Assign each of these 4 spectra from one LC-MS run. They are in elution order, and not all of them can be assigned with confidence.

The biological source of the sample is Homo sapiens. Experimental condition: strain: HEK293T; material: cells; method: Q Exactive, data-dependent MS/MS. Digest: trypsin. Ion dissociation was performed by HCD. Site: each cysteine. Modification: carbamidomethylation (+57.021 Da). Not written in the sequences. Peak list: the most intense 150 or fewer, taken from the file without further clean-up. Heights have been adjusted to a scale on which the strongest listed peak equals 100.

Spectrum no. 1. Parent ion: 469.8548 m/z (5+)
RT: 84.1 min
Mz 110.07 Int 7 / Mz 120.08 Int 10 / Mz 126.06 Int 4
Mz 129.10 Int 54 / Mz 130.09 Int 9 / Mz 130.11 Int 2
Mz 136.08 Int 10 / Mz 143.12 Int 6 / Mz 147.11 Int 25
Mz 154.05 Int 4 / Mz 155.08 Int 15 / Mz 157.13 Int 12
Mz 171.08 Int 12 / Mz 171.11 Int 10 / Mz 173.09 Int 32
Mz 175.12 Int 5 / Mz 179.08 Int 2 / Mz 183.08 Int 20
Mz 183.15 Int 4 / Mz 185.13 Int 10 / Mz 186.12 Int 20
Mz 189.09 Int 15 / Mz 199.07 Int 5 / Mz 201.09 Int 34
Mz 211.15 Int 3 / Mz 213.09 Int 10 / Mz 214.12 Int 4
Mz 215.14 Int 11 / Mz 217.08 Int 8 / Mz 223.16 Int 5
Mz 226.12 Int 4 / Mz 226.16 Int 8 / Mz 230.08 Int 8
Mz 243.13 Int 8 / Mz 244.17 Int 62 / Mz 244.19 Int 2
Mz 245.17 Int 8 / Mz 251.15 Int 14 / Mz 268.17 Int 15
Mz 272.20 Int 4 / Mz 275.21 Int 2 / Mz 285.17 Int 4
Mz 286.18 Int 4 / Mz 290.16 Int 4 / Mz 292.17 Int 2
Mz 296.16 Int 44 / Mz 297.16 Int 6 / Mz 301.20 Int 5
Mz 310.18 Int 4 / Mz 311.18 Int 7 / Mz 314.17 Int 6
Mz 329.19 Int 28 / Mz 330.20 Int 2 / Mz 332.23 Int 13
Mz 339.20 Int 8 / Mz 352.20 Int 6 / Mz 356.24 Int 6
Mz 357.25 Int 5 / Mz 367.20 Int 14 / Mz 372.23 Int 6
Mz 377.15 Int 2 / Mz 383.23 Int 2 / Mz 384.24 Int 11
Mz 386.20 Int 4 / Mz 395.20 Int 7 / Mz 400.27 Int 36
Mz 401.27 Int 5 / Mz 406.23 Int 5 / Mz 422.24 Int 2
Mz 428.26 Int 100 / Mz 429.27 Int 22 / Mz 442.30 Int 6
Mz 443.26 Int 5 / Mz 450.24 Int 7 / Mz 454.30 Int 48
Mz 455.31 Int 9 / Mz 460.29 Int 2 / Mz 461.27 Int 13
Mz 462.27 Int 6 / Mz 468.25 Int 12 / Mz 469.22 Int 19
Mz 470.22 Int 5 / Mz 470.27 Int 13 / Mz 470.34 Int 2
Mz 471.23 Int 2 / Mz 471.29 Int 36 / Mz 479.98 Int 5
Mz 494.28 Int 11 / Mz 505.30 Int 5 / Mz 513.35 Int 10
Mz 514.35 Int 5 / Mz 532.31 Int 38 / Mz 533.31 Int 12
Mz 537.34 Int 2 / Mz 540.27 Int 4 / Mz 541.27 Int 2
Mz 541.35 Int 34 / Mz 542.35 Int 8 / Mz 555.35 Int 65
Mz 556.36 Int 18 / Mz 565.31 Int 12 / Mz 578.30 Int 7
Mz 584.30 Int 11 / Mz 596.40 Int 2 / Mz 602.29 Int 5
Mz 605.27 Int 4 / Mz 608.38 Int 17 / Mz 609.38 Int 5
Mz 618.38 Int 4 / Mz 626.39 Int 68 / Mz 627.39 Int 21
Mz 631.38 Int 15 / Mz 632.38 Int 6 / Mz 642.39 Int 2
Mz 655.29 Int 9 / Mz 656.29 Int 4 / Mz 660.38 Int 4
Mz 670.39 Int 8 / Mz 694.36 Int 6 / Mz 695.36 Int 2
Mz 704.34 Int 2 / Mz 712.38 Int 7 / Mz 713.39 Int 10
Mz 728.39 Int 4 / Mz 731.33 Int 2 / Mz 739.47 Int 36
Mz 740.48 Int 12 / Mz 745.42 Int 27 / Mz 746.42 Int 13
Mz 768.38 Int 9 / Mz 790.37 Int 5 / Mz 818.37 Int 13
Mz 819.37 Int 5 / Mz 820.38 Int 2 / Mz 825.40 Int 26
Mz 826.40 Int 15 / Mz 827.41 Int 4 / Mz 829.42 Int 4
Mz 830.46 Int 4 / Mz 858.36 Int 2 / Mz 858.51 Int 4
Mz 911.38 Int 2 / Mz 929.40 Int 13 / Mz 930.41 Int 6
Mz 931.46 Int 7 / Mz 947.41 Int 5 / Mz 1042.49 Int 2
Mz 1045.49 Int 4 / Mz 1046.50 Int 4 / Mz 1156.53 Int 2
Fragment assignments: 129.10: y1-H2O | 130.09: y1-NH3 | 130.11: y1-H2O isotope | 147.11: y1 | 275.21: y2 | 301.20: a3 | 311.18: b3-H2O | 329.19: b3 | 330.20: b3 isotope | 332.23: y3 | 386.20: internal-SAIN | 400.27: a4 | 401.27: a4 isotope | 428.26: b4 | 429.27: b4 isotope | 443.26: y4-H2O | 461.27: y4 | 462.27: y4 isotope | 513.35: a5 | 514.35: a5 isotope | 532.31: y5 | 533.31: y5 isotope | 541.35: b5 | 542.35: b5 isotope | 631.38: y6 | 632.38: y6 isotope | 670.39: b6 | 728.39: y7-NH3 | 745.42: y7 | 746.42: y7 isotope | 858.51: y8
Leading candidate: RATVLESEGTRESAINVAEGKK (fairly confident, 90%)
Error: +1.3 ppm; Backbone bonds with an ion: 12 of 21; Measured neutral mass: 2344.238 Da

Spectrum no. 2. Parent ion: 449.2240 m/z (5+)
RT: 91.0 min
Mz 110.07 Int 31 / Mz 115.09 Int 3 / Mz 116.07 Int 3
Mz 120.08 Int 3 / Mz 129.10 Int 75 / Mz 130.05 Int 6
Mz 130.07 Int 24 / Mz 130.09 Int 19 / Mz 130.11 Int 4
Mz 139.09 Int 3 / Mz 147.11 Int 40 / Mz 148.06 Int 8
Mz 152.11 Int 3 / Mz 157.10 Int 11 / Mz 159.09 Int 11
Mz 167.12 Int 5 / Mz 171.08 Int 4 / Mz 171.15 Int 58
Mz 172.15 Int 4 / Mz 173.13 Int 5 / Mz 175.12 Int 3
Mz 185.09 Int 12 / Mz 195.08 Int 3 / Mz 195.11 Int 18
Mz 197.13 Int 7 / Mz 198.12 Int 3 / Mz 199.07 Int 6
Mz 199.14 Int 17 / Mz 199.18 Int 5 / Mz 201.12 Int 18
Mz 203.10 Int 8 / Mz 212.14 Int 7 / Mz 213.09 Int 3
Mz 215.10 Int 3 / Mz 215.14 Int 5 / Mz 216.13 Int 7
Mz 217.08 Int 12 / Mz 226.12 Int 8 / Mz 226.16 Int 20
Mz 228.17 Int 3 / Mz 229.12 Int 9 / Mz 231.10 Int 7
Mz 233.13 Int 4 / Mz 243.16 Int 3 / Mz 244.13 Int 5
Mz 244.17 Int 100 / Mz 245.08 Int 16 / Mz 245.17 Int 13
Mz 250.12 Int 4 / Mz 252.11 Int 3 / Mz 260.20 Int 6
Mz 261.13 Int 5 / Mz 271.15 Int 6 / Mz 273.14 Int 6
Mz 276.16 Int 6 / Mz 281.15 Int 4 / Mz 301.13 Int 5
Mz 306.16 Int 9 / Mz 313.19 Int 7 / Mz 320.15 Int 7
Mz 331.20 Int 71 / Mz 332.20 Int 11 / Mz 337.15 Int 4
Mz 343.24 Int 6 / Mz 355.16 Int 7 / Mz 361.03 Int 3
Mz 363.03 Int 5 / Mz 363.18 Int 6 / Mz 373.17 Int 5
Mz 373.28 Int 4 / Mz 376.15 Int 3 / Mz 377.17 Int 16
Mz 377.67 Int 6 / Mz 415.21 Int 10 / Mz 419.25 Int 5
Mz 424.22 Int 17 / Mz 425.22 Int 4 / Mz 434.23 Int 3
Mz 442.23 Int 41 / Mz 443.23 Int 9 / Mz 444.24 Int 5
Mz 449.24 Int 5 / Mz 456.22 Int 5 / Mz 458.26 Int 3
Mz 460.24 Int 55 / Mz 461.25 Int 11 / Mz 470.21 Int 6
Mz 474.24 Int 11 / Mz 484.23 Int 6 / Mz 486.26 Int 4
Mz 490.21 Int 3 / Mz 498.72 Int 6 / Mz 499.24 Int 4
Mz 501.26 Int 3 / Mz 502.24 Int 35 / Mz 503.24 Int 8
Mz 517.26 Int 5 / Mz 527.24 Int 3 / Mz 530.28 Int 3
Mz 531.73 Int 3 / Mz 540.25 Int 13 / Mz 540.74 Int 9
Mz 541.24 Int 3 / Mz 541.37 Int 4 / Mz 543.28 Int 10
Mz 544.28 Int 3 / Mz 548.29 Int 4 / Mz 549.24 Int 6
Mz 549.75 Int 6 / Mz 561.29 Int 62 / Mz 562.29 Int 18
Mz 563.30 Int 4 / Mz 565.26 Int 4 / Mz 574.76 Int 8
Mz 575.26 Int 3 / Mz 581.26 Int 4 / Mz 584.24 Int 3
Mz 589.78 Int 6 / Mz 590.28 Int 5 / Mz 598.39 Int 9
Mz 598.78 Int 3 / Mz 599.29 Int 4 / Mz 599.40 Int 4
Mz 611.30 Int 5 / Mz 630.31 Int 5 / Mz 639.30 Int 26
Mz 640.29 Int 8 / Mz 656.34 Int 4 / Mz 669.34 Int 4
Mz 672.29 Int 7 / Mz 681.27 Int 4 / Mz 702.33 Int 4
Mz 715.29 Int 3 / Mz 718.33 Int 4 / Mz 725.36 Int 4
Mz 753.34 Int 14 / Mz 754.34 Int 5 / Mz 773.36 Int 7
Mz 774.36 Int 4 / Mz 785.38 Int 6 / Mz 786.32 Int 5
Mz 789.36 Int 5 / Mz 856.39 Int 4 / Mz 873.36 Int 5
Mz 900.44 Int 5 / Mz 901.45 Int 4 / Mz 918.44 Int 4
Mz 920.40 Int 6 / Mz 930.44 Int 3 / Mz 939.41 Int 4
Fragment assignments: 110.07: imm. H | 129.10: y1-H2O | 130.09: y1-NH3 | 147.11: y1 | 157.10: y3-H2O++ | 159.09: imm. W | 173.13: internal-TV-CO | 185.09: internal-SP | 197.13: internal-LT-H2O | 199.07: internal-ES-H2O | 201.12: internal-TV | 203.10: internal-TE-CO | 213.09: internal-TE-H2O | 215.14: internal-LT | 216.13: internal-KD-CO | 217.08: internal-ES | 226.16: y2-H2O | 228.17: internal-VK | 231.10: internal-TE | 243.16: a3 | 244.13: internal-KD | 244.17: y2 | 245.08: internal-DE | 245.17: y2 isotope | 252.11: internal-HN | 271.15: b3 | 273.14: internal-NW-CO | 281.15: y5++ | 301.13: internal-NW | 313.19: y3-H2O | 320.15: b7++ | 331.20: y3 | 332.20: y3 isotope | 355.16: internal-KDE-H2O | 373.17: internal-KDE | 377.17: b8++ | 377.67: b8++ isotope | 415.21: b5 | 442.23: y4-H2O | 443.23: y4-H2O isotope | 444.24: y4-H2O 2nd isotope | 460.24: y4 | 461.25: y4 isotope | 470.21: b9++ | 474.24: a6 | 484.23: b6-H2O | 490.21: b10-NH3++ | 498.72: b10++ | 502.24: b6 | 503.24: b6 isotope | 540.25: b11-H2O++ | 540.74: b11-H2O++ isotope | 541.24: b11-H2O++ 2nd isotope | 543.28: y5-H2O | 544.28: y5-H2O isotope | 549.24: b11++ | 549.75: b11++ isotope | 561.29: y5 | 562.29: y5 isotope | 563.30: y5 2nd isotope | 589.78: b12-H2O++ | 590.28: b12-H2O++ isotope | 598.78: b12++ | 599.29: b12++ isotope | 611.30: a7 | 639.30: b7 | 640.29: b7 isotope | 753.34: b8 | 754.34: b8 isotope | 900.44: y8-H2O | 918.44: y8 | 939.41: b9
Leading candidate: RGGSGSHNWGTVKDELTESPK (confident, 99%)
Error: +2.8 ppm; Backbone bonds with an ion: 15 of 20; Measured neutral mass: 2241.084 Da

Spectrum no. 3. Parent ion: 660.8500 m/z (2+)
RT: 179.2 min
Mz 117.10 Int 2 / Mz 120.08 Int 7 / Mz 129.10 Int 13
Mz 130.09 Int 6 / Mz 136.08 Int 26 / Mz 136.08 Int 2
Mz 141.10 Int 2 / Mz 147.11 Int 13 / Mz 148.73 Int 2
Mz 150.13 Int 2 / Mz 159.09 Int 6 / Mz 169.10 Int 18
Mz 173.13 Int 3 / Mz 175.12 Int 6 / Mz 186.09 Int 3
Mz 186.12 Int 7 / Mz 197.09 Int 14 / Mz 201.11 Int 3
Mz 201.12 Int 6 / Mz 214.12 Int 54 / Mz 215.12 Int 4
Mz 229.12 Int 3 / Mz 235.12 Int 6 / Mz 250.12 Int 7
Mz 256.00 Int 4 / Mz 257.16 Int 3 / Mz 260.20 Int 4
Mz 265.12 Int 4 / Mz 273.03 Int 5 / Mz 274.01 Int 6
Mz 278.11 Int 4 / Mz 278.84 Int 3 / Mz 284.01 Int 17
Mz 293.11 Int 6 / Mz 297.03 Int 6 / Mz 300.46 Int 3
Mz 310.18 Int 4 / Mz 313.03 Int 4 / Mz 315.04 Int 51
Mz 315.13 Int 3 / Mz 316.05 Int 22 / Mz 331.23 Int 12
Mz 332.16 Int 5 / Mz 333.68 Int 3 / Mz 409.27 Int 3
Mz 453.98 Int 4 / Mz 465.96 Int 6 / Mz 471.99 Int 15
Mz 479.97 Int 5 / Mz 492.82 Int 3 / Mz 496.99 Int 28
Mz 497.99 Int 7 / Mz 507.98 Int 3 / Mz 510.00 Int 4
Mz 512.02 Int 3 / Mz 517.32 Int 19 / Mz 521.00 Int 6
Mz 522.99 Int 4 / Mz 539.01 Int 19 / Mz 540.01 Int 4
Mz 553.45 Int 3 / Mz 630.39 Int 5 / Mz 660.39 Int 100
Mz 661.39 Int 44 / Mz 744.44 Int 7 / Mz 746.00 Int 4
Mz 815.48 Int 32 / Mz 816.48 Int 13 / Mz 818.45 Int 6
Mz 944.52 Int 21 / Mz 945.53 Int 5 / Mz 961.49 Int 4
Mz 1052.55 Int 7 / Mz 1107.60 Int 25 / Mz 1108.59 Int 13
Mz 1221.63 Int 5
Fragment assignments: 129.10: y1-H2O | 130.09: y1-NH3 | 136.08: imm. Y | 147.11: y1 | 159.09: imm. W | 186.09: internal-AN | 186.12: a2 | 197.09: b2-NH3 | 214.12: b2 | 215.12: b2 isotope | 250.12: internal-NY-CO | 260.20: y2 | 265.12: internal-YQ[Deamidated]-CO | 278.11: internal-NY | 293.11: internal-YQ[Deamidated] | 315.13: internal-Q[Deamidated]AN | 331.23: y3 | 517.32: y4 | 630.39: y5 | 744.44: y6 | 815.48: y7 | 816.48: y7 isotope | 944.52: y8 | 945.53: y8 isotope | 1221.63: y10
Leading candidate: VNYQ[Deamidated]ANIWALK (confident, 99%)
Error: -1.5 ppm; Backbone bonds with an ion: 10 of 10; Measured neutral mass: 1319.685 Da

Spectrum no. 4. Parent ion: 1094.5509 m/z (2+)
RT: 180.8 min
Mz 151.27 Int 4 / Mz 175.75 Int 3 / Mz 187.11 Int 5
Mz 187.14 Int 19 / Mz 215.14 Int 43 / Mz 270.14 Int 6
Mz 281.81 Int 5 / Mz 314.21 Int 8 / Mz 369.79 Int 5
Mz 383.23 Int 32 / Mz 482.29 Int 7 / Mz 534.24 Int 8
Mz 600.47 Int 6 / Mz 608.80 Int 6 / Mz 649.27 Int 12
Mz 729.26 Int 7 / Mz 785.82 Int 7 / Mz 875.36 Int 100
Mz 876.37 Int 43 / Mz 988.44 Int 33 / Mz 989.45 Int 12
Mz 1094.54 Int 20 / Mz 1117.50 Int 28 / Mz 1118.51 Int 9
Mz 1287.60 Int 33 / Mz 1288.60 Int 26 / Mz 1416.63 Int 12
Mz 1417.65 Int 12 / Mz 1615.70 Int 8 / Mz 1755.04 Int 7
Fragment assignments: 187.11: internal-SV | 314.21: b3 | 383.23: b4-H2O | 482.29: b5-H2O | 534.24: y4 | 649.27: y5 | 729.26: internal-PEDEEE | 875.36: y7 | 876.37: y7 isotope | 988.44: y8 | 989.45: y8 isotope | 1094.54: precursor++ | 1117.50: y9 | 1287.60: y11 | 1288.60: y11 isotope | 1416.63: y12
Leading candidate: SLLSVTK[Carbamyl]EGLELPEDEEEK (leaning, 70%); or [Carbamyl]-SLLSVTKEGLELPEDEEEK (doubtful, 20%)
Positional isomers that this scan does not fully resolve.
Measured neutral mass: 2187.087 Da